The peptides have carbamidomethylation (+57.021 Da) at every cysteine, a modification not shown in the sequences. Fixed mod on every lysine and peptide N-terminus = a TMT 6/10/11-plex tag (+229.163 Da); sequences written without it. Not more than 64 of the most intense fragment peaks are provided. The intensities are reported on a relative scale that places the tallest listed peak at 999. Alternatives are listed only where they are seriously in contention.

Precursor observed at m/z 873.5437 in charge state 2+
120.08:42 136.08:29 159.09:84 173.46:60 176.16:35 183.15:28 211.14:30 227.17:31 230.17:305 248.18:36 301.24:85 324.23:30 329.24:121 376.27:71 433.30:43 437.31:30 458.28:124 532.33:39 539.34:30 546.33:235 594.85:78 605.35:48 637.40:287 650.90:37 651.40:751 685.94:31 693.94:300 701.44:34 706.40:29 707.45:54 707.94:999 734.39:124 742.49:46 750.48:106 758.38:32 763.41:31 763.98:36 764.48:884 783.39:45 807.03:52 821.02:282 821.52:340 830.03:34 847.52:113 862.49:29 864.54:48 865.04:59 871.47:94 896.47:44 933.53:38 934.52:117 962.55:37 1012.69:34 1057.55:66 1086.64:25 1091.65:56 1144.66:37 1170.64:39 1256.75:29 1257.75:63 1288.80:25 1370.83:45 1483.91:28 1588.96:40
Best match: VEFEKPLILLS
How sure: 99%
Chemical formula: C78[13C]8H142N14[15N]2O21
Monoisotopic mass: 1745.0745 Da
Matched intensity: 67%
Bond coverage: 10 of 10
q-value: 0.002
From protein: Mitochondrial heat shock protein 60-like protein (CTHT_0006080, G0RYB3)
Organism: Chaetomium thermophilum
Observed mass: 1745.073 Da
Peptide ends: one end was not made by the enzyme
Order not fixed by the main ion series: none
Fragment ions:
1012.69 y7
1288.80 y9
329.24 b1
458.28 b2
605.35 b3
734.39 b4
1091.65 b5
546.33 b5 2+
594.85 b6 2+
651.40 b7 2+
707.94 b8 2+
764.48 b9 2+
821.02 b10 2+
301.24 a1
706.40 a4
864.54 prec-H2O 2+
183.15 internal PL-CO
211.14 internal PL
227.17 internal LI
324.23 internal PLI
437.31 internal PLIL
763.41 internal EFEK
120.08 F immonium
230.17 tag ion
821.52 b10 2+ 13C
865.04 prec-H2O 2+ 13C

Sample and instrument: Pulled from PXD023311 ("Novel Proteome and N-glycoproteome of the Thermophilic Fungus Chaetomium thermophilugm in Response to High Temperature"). Species of origin: Thermochaetoides thermophila. Enzyme used for proteolysis: trypsin. Spectra were acquired by HCD fragmentation; the instrument was Q Exactive Plus.